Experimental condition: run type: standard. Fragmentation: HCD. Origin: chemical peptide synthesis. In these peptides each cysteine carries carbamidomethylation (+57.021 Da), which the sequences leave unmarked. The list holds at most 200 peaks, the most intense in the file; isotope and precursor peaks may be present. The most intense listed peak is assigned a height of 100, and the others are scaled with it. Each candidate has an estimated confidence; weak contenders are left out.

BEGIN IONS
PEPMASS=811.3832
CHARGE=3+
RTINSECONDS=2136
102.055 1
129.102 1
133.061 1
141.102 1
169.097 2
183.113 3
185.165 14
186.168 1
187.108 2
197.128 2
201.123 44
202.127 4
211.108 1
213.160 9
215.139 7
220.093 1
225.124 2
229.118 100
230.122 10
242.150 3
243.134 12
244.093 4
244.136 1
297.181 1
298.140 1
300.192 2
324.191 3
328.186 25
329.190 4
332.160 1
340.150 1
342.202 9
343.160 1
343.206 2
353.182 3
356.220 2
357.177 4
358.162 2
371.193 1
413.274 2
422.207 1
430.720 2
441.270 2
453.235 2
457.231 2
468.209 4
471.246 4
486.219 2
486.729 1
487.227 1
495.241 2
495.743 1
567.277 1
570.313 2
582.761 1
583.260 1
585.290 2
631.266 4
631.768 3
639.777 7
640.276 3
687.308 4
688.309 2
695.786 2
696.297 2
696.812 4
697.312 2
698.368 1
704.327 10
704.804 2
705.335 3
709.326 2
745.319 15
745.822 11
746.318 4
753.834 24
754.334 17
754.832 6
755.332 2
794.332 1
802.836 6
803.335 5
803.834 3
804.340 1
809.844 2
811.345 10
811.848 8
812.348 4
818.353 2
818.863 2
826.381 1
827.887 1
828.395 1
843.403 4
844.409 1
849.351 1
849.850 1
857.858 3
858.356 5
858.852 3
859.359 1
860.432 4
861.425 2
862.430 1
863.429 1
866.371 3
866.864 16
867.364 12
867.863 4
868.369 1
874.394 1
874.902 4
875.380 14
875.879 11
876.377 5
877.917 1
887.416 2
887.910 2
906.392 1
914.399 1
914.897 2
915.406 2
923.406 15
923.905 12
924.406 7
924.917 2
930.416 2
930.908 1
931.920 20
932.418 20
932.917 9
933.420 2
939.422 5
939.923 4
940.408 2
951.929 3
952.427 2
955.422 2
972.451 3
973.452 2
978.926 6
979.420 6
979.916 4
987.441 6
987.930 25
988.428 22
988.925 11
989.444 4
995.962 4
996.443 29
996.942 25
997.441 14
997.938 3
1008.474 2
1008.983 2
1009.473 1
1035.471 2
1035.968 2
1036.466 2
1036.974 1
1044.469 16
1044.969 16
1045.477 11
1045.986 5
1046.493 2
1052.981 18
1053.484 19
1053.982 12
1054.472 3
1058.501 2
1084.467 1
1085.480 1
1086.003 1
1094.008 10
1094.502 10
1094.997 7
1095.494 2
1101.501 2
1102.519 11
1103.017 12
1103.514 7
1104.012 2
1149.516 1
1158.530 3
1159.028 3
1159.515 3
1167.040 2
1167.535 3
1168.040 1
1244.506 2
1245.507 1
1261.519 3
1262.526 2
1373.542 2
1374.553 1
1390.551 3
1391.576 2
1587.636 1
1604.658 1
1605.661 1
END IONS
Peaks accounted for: {"133.061": "y(1)", "220.093": "y(2)", "704.327": "y(7)", "860.432": "y(8)", "430.720": "y(8)++", "495.241": "y(9)++", "639.777": "y(11)++", "753.834": "y(13)++", "875.380": "y(15)++", "931.920": "y(16)++", "996.443": "y(17)++", "1052.981": "y(18)++", "1102.519": "y(19)++", "1167.040": "y(20)++", "229.118": "b(2)", "328.186": "b(3)", "441.270": "b(4)", "570.313": "b(5)", "687.308": "y(7)-NH3", "843.403": "y(8)-NH3", "422.207": "y(8)-NH3++", "972.451": "y(9)-NH3", "486.729": "y(9)-NH3++", "1101.501": "y(10)-NH3", "1261.519": "y(11)-NH3", "631.266": "y(11)-NH3++", "695.786": "y(12)-NH3++", "745.319": "y(13)-NH3++", "1604.658": "y(14)-NH3", "802.836": "y(14)-NH3++", "866.371": "y(15)-H2O++", "866.864": "y(15)-NH3++", "923.406": "y(16)-NH3++", "987.441": "y(17)-H2O++", "987.930": "y(17)-NH3++", "1044.469": "y(18)-NH3++", "1094.008": "y(19)-NH3++", "1158.530": "y(20)-NH3++", "211.108": "b(2)-H2O", "201.123": "a(2)", "300.192": "a(3)", "413.274": "a(4)", "185.165": "VI-CO internal", "213.160": "VI internal", "215.139": "IE-CO internal", "225.124": "IE-H2O internal", "242.150": "LQ internal", "243.134": "IE internal", "244.093": "QD internal", "324.191": "EVI-H2O internal", "342.202": "EVI internal", "343.160": "QDV internal", "353.182": "ELQ-H2O internal", "356.220": "IEL internal", "357.177": "LQD internal", "371.193": "ELQ internal", "471.246": "EVIE internal", "486.219": "ELQD internal", "102.055": "imm E", "186.168": "VI-CO internal isotope", "202.127": "a(2) isotope", "230.122": "b(2) isotope", "244.136": "IE internal isotope", "329.190": "b(3) isotope", "343.206": "EVI internal isotope", "487.227": "y(9)-NH3++ isotope", "495.743": "y(9)++ isotope", "631.768": "y(11)-NH3++ isotope", "640.276": "y(11)++ isotope", "688.309": "y(7)-NH3 isotope", "705.335": "y(7) isotope", "745.822": "y(13)-NH3++ isotope", "746.318": "y(13)-NH3++ 2nd isotope", "754.334": "y(13)++ isotope", "754.832": "y(13)++ 2nd isotope", "755.332": "y(13)++ 3rd isotope", "803.335": "y(14)-NH3++ isotope", "803.834": "y(14)-NH3++ 2nd isotope", "804.340": "y(14)-NH3++ 3rd isotope", "844.409": "y(8)-NH3 isotope", "867.364": "y(15)-NH3++ isotope", "867.863": "y(15)-NH3++ 2nd isotope", "868.369": "y(15)-NH3++ 3rd isotope", "875.879": "y(15)++ isotope", "876.377": "y(15)++ 2nd isotope", "923.905": "y(16)-NH3++ isotope", "924.406": "y(16)-NH3++ 2nd isotope", "932.418": "y(16)++ isotope", "932.917": "y(16)++ 2nd isotope", "933.420": "y(16)++ 3rd isotope", "973.452": "y(9)-NH3 isotope", "988.428": "y(17)-NH3++ isotope", "988.925": "y(17)-NH3++ 2nd isotope", "996.942": "y(17)++ isotope", "997.441": "y(17)++ 2nd isotope", "997.938": "y(17)++ 3rd isotope", "1044.969": "y(18)-NH3++ isotope", "1045.477": "y(18)-NH3++ 2nd isotope", "1045.986": "y(18)-NH3++ 3rd isotope", "1053.484": "y(18)++ isotope", "1053.982": "y(18)++ 2nd isotope", "1094.502": "y(19)-NH3++ isotope", "1094.997": "y(19)-NH3++ 2nd isotope", "1095.494": "y(19)-NH3++ 3rd isotope", "1103.017": "y(19)++ isotope", "1103.514": "y(19)++ 2nd isotope", "1104.012": "y(19)++ 3rd isotope", "1159.028": "y(20)-NH3++ isotope", "1167.535": "y(20)++ isotope", "1168.040": "y(20)++ 2nd isotope", "1262.526": "y(11)-NH3 isotope", "1605.661": "y(14)-NH3 isotope"}
Match: VEVIELQDVECEERPRGSSSN - confident
Mods: only the fixed ones
Intensity explained: 82%
Bond coverage: 13 of 20
Neutral mass: 2431.128 Da